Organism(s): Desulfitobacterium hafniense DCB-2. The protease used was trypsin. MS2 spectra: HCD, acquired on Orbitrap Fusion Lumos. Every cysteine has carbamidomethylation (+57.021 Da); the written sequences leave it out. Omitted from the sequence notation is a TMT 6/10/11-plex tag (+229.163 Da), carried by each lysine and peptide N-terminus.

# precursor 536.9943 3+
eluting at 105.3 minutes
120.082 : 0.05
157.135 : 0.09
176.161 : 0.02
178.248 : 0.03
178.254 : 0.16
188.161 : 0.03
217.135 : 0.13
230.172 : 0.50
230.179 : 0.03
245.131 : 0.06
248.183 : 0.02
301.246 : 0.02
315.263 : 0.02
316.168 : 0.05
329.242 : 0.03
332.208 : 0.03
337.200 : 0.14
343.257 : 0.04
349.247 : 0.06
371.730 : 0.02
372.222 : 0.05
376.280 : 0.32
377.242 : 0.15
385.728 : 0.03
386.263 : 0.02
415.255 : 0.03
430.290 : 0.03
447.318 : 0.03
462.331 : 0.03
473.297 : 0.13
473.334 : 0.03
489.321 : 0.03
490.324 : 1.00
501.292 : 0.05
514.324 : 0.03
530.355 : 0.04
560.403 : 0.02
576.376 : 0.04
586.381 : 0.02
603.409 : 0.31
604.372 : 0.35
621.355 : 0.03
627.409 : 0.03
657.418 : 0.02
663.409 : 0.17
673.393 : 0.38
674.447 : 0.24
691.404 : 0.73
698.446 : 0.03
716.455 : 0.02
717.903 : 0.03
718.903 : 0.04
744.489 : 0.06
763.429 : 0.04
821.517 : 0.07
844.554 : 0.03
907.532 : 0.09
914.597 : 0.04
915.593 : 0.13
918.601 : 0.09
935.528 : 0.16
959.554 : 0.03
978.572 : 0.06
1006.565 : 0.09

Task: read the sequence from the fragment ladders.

Neutral mass 1607.961 Da (precursor m/z 536.9943, 3+).

y series, C-terminal residue first, counted from water plus a proton (19.018):
y1 376.280: +357.262 = K(+229.16)
y3 603.409: +227.129 = a gap, perhaps A + R, or L/I + N, or Q + V
y4 674.447: +71.038 = A
y5 821.517: +147.070 = F
Last y -> MH+ (whole peptide): 787.45 = a gap of unknown composition

In the b series, reading runs from the N-terminus and begins at a proton (1.007):
b1 377.242: +376.235 = F with the terminal +229.16
b2 490.324: +113.082 = L/I
b3 604.372: +114.048 = N
b4 691.404: +87.032 = S
b6 935.528: +244.124 = a gap, perhaps F + P, or L/I + M
b7 1006.565: +71.037 = A
Last b ion to MH+ minus water: 584.39 = a gap of unknown composition

Across the two ladders, b 691.404 to the complement of y 821.517: 97.05 = P

These steps get as far as FLNSPFA[gap 227.129]K, leaving the gaps open. L is written for L/I.

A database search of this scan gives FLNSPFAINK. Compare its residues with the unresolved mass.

IN weighs 227.127, for the gap of 227.129.
Whole peptide: calculated 1607.944 Da, measured 1607.961.

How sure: 99%
Identified fragments: imm. F = 120.082, int PF-CO = 217.135, cleaved tag = 230.172, int PF = 245.131, int PFA = 316.168, a1 = 349.247, y1 = 376.280, b1 = 377.242, a2 = 462.331, y2-NH3 = 473.297, b2 = 490.324, a3 = 576.376, y3-NH3 = 586.381, y3 = 603.409, b3 = 604.372, y4-NH3 = 657.418, a4 = 663.409, b4-H2O = 673.393, y4 = 674.447, b4 = 691.404, y5 = 821.517, a6 = 907.532, b6 = 935.528, a7 = 978.572, b7 = 1006.565